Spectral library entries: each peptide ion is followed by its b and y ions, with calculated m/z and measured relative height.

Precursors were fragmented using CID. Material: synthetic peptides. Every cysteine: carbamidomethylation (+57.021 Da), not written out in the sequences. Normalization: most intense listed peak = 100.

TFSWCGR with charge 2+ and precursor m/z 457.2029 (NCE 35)
175.119 1 y1
232.140 2 y2
249.123 34 b2
289.629 1 y4^2
333.145 3 y5^2
336.155 5 b3
392.171 6 y3
406.679 2 y6^2
522.235 1 b4
578.250 11 y4
665.282 100 y5
682.265 1 b5
739.287 1 b6
812.351 1 y6

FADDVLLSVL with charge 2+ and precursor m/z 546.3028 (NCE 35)
219.113 33 b2
231.170 4 y2
318.202 9 y3
334.140 22 b3
431.286 63 y4
449.167 37 b4
643.439 21 y6
661.319 72 b6
758.466 8 y7
774.403 12 b7
861.435 3 b8
873.493 29 y8
944.530 9 y9
960.504 100 b9

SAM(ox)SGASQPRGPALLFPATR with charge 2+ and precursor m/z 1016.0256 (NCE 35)
347.204 3 y3
393.144 3 b4
444.257 75 y4
450.165 6 b5
495.227 1 b10^2
521.202 3 b6
523.738 4 b11^2
572.264 44 b12^2
591.325 28 y5
607.783 10 b13^2
608.234 6 b7
704.409 46 y6
712.412 67 y13^2
720.867 8 b15^2
736.293 12 b8
755.928 21 y14^2
794.401 16 b16^2
817.493 14 y7
819.957 87 y16^2
833.346 24 b9
863.473 63 y17^2
878.446 10 b18^2
888.530 22 y8
928.970 20 b19^2
936.991 18 y18^2
972.510 44 y19^2
989.447 52 b10
1042.604 100 y10
1046.468 15 b11
1198.705 5 y11
1214.558 12 b13
1295.758 25 y12
1327.642 17 b14
1423.817 6 y13
1440.726 26 b15
1510.849 4 y14
1581.886 4 y15
1587.795 55 b16
1638.907 4 y16
1755.885 4 b18
1856.932 16 b19

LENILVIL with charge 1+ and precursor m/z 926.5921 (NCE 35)
344.254 1 y3
357.177 2 b3
457.338 1 y4
470.261 3 b4
570.422 1 y5
583.345 11 b5
682.413 79 b6
684.465 1 y6
795.497 100 b7
813.508 11 y7

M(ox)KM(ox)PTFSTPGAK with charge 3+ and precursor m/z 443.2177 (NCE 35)
147.113 2 y1
186.616 2 y4^2
212.090 2 b3^2
218.150 1 y2
237.140 2 y5^2
260.617 3 b4^2
275.171 3 y3
276.138 2 b2
280.656 5 y6^2
311.140 100 b5^2
354.190 30 y7^2
372.224 25 y4
384.675 57 b6^2
423.173 13 b3
428.191 20 b7^2
453.240 8 y9^2
473.272 16 y5
478.714 18 b8^2
520.226 1 b4
526.758 6 y10^2
527.241 2 b9^2
555.752 2 b10^2
560.304 92 y6
590.805 13 y11^2
591.270 13 b11^2
621.273 20 b5
707.372 91 y7
768.342 4 b6
808.420 2 y8
855.374 1 b7
905.473 1 y9

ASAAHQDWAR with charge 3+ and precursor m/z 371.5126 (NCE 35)
159.076 9 b2
175.119 1 y1
230.114 1 b3
246.156 1 y2
274.135 1 y4^2
301.151 1 b4
338.164 2 y5^2
406.694 3 y6^2
432.235 1 y3
434.191 3 b8^2
438.210 1 b5
442.212 12 y7^2
469.709 1 b9^2
477.731 100 y8^2
521.247 24 y9^2
547.262 3 y4
566.268 1 b6
675.321 1 y5
681.295 1 b7
812.380 1 y6
867.374 1 b8

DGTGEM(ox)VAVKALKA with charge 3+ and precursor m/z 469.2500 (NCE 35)
166.121 1 y3^2
173.056 4 b2
218.150 4 y2
265.687 3 y5^2
274.103 8 b3
315.221 9 y6^2
331.125 9 b4
331.234 9 y3
350.739 9 y7^2
400.274 9 y8^2
402.271 20 y4
460.167 97 b5
473.791 7 y9^2
502.740 3 b10^2
530.366 6 y5
538.258 29 b11^2
538.313 29 y10^2
566.823 100 y11^2
607.203 5 b6
617.347 33 y12^2
629.434 6 y6
645.858 8 y13^2
658.848 18 b13^2
700.472 6 y7
706.271 4 b7
777.308 16 b8
799.540 1 y8
876.377 1 b9
1188.593 1 b12